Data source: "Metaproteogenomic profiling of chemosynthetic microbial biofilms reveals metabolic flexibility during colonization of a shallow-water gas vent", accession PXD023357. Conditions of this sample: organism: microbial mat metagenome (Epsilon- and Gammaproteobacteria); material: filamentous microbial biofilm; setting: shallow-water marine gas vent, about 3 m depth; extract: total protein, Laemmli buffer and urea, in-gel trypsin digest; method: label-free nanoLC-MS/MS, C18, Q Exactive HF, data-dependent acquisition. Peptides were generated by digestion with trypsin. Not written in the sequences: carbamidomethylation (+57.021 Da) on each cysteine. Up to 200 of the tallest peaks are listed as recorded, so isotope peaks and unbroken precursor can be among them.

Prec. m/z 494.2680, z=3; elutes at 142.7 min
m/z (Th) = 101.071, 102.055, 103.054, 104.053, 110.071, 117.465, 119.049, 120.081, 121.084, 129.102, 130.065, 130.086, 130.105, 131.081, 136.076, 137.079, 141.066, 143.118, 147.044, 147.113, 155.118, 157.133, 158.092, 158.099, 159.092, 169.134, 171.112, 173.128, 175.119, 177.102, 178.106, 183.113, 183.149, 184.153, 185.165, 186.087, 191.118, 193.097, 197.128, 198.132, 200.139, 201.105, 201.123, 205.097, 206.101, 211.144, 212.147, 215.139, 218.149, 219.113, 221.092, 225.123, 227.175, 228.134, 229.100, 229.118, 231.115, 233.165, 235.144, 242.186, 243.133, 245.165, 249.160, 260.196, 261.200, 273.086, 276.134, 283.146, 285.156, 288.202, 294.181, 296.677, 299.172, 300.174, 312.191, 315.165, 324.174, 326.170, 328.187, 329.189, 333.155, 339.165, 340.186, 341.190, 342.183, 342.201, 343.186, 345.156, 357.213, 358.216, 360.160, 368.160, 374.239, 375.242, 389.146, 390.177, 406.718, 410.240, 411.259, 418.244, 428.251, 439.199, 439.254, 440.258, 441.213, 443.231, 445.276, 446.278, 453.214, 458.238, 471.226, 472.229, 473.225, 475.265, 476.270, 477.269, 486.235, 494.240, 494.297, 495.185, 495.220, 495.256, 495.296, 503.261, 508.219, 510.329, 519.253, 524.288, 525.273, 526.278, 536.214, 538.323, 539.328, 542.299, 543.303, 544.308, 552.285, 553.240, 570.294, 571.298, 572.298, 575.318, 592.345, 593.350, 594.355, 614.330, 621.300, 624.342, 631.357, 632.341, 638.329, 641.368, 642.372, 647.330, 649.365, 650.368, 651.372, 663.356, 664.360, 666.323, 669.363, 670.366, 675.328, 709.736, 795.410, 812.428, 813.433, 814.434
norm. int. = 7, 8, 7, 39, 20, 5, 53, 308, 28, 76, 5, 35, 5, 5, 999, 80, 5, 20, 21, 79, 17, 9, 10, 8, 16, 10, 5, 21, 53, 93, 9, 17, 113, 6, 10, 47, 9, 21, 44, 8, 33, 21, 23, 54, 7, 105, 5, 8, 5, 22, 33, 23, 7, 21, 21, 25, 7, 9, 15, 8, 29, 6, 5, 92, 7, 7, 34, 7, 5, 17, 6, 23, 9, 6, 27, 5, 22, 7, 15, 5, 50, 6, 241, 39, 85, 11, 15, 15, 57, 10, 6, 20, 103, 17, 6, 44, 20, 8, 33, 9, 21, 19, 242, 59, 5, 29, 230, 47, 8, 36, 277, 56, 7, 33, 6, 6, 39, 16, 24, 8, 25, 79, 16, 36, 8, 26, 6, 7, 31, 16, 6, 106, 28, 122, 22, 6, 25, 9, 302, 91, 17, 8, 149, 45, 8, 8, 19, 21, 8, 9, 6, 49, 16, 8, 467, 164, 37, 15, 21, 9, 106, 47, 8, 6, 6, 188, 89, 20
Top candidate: MPLEVVYGFANLK
ID confidence: 50%
Lower-ranked matches: MPIEVVYGFANLK, probability 50%
What each peak is for the first candidate: imm Y = 136.076 | y6 = 649.365 | imm F = 120.081 | b5 = 570.294 | b4 = 471.226 | int PLEV = 439.254 | int PLE = 340.186 | y4 = 445.276 | y7 = 812.428 | y6 M+1 = 650.368 | y5 = 592.345 | a5 = 542.299 | int PL-CO = 183.149 | int PLEVV = 538.323 | b6 = 669.363 | int PL = 211.144 | y3 = 374.239 | int GF-CO = 177.102 | y2 = 260.196 | b5 M+1 = 571.298 | y7 M+1 = 813.433 | b3 = 342.183 | imm Y M+1 = 137.079 | y1 = 147.113 | y1-H2O = 129.102 | int PLEV M+1 = 440.258 | y3-NH3 = 357.213 | b4 M+1 = 472.229 | int GF = 205.097 | int FAN = 333.155 | a6 = 641.368 | b6 M+1 = 670.366 | int AN = 186.087 | y4 M+1 = 446.278 | y5 M+1 = 593.350 | int GFAN = 390.177 | int PLE M+1 = 341.190 | imm M = 104.053 | y6 M+2 = 651.372 | y1-NH3 = 130.086 | int GFA = 276.134 | int YG = 221.092 | int NL-CO = 200.139 | a4 = 443.231 | int LE = 243.133 | int PLEVV M+1 = 539.328 | imm F M+1 = 121.084 | b5-H2O = 552.285 | int EV = 229.118 | y5++ = 296.677 | int EV-CO = 201.123 | int LE-H2O = 225.123 | a5 M+1 = 543.303 | int FA = 219.113 | b3-H2O = 324.174 | int NL = 228.134 | int YG-CO = 193.097 | y4-NH3 = 428.251 | b2 = 229.100 | a2 = 201.105 | int YGF = 368.160 | y7++ = 406.718 | y7 M+2 = 814.434 | int YGFA = 439.199 | b5 M+2 = 572.298 | y3 M+1 = 375.242 | a6 M+1 = 642.372 | int EVV = 328.187 | b3 M+1 = 343.186 | int LEV = 342.201 | y3-NH3 M+1 = 358.216 | int AN-CO = 158.092 | int ANL = 299.172 | y6-NH3 = 632.341 | int FA-CO = 191.118 | int GF-CO M+1 = 178.106 | imm E = 102.055 | int LE-CO = 215.139 | y2-H2O = 242.186 | y5-NH3 = 575.318 | y5 M+2 = 594.355 | b4-H2O = 453.214 | y2 M+1 = 261.200 | int GF M+1 = 206.101 | y7-NH3 = 795.410 | int PL-CO M+1 = 184.153 | a5 M+2 = 544.308 | int PL M+1 = 212.147 | int EVV M+1 = 329.189 | y1-H2O M+1 = 130.105